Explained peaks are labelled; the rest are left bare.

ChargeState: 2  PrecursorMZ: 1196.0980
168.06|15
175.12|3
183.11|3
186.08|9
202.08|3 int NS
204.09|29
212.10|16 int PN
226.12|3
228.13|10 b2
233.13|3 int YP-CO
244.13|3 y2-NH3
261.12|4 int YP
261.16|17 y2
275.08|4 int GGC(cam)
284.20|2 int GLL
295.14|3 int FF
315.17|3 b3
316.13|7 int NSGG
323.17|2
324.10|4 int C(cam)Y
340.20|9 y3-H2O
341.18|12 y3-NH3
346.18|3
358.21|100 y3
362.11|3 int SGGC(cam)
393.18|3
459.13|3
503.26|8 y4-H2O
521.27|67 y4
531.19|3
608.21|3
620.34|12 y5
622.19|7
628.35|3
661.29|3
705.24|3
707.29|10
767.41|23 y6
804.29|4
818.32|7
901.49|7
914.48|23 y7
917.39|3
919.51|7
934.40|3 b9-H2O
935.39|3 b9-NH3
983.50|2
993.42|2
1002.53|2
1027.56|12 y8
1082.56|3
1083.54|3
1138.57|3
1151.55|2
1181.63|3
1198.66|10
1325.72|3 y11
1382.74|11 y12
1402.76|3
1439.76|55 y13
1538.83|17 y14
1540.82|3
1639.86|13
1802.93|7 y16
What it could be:
* INSGGC(cam)YTVGGQGLLFFVYPNK | very high, 99%
Chemical formula: C110H163N27O31S
Intensity explained: 71%
Backbone bonds with an ion: 14 of 21
Protein match: galactosylceramidase (DPMN_165280, A0A9D4IUG5)
Residues: 568-589
Species: Dreissena polymorpha
Neutral mass: 2390.181 Da

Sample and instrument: Taxonomy: Dreissena polymorpha. The protease used was trypsin. Instrument = Q Exactive HF.